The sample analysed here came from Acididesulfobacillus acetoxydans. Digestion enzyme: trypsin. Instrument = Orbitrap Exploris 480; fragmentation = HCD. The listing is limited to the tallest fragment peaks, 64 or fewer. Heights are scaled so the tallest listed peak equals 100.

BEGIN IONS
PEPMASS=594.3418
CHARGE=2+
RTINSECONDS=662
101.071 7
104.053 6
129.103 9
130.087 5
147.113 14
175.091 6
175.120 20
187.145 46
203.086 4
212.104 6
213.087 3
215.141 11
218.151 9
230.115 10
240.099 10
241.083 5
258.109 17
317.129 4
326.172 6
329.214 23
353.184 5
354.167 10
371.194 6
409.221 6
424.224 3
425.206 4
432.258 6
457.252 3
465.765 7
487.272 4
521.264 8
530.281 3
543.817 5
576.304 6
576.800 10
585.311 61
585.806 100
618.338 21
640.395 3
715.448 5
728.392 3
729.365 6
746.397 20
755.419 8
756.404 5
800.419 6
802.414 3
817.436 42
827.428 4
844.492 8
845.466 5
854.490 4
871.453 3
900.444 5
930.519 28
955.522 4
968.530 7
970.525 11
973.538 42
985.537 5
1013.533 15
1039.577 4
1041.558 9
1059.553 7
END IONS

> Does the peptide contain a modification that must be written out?
No, none.

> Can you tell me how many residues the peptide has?
It has 10 residues.

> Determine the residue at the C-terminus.
Lysine, K.

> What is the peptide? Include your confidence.
TIEEERLVAK
Conf.: 0.99

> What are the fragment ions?
| m/z | ion |
|---|---|
| 129.103 | y1-H2O+ |
| 130.087 | y1-NH3+ |
| 147.113 | y1+ |
| 187.145 | a2+ |
| 215.141 | b2+ |
| 218.151 | y2+ |
| 326.172 | b3-H2O+ |
| 487.272 | y8++ |
| 543.817 | y9++ |
| 715.448 | y6+ |
| 844.492 | y7+ |
| 871.453 | b7+ |
| 955.522 | y8-H2O+ |
| 970.525 | b8+ |
| 973.538 | y8+ |
| 1041.558 | b9+ |
Likely co-fragmented peptide: QEIAQWREK/2 at m/z 594.31, with b2+ 258.109, b3+ 371.194, y3+ 432.258, y4+ 618.338, y5+ 746.397, y6+ 817.436, y7+ 930.519